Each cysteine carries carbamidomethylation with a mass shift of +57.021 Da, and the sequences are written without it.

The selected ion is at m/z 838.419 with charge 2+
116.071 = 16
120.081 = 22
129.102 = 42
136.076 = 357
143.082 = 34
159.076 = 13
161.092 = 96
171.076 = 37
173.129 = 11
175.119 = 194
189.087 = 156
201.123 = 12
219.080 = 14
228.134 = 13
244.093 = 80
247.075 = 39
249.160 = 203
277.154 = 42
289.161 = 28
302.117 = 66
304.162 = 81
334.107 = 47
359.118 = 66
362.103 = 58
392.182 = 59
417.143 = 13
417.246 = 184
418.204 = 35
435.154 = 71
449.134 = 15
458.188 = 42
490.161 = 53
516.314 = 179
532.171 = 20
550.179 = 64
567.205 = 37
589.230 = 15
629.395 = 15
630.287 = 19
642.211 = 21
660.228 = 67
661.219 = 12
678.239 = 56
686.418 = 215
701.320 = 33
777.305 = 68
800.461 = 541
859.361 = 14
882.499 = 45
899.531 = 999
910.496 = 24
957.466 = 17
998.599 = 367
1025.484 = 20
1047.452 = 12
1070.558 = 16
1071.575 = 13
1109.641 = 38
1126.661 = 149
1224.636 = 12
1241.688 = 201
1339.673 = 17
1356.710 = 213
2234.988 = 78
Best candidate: TSMDDQVVNGIVLER, 0.99
Chemical formula: C69H118N20O26S
Theoretical neutral mass: 1674.8247 Da
Matched intensity: 79%
Protein's organism: Nitrososphaera viennensis
Marked peaks: 161.092 = a2, 171.076 = b2-H2O, 175.119 = y1, 189.087 = b2, 219.080 = internal SM, 228.134 = internal QV, 244.093 = internal DQ, 247.075 = internal MD, 302.117 = b3-H2O, 304.162 = y2, 334.107 = internal SMD, 359.118 = internal DDQ, 362.103 = internal MDD, 417.143 = b4-H2O, 417.246 = y3, 435.154 = b4, 449.134 = internal SMDD, 458.188 = internal DDQV, 490.161 = internal MDDQ, 516.314 = y4, 532.171 = b5-H2O, 550.179 = b5, 629.395 = y5, 660.228 = b6-H2O, 661.219 = b6-NH3, 678.239 = b6, 686.418 = y6, 777.305 = b7, 800.461 = y7, 882.499 = y8-NH3, 899.531 = y8, 998.599 = y9, 1126.661 = y10, 1241.688 = y11, 1339.673 = y12-NH3, 1356.710 = y12

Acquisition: Origin (species): Nitrososphaera viennensis EN76. Sample conditions: strain: EN76; material: cells; treatment: copper limitation (TETA chelator); time: 13 days; extract: TRIzol protein extract. Digestion: trypsin. The instrument was Q Exactive Plus. The software merged each recognised isotope cluster into one peak at charge 1.